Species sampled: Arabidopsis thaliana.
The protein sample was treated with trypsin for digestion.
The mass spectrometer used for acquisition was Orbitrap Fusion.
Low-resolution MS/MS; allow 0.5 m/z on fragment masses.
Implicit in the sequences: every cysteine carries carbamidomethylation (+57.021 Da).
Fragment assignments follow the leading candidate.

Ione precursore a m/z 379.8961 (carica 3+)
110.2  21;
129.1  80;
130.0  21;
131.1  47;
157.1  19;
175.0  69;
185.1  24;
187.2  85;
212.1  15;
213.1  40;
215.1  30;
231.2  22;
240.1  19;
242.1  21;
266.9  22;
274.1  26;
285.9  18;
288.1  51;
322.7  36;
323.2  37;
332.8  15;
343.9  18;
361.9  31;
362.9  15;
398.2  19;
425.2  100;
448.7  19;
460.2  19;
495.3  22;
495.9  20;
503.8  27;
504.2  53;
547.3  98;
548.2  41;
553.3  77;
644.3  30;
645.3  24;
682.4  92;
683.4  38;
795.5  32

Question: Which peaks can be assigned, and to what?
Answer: [(175.0, "y1+ +R"), (288.1, "y2+ +L"), (425.2, "y3+ +H"), (213.1, "y3++"), (553.3, "y4+ +K"), (185.1, "y4+++"), (682.4, "y5+ +E"), (795.5, "y6+ +L"), (398.2, "y6++"), (448.7, "y7++ +T"), (242.1, "b2+ +LQ"), (157.1, "y1-H2O+"), (332.8, "y5-H2O++"), (503.8, "y8-H2O++"), (110.2, "imm H"), (683.4, "y5+ isotope")]

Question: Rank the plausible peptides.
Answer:
1) LQTLEKHLR	99%

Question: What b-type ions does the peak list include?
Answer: b2.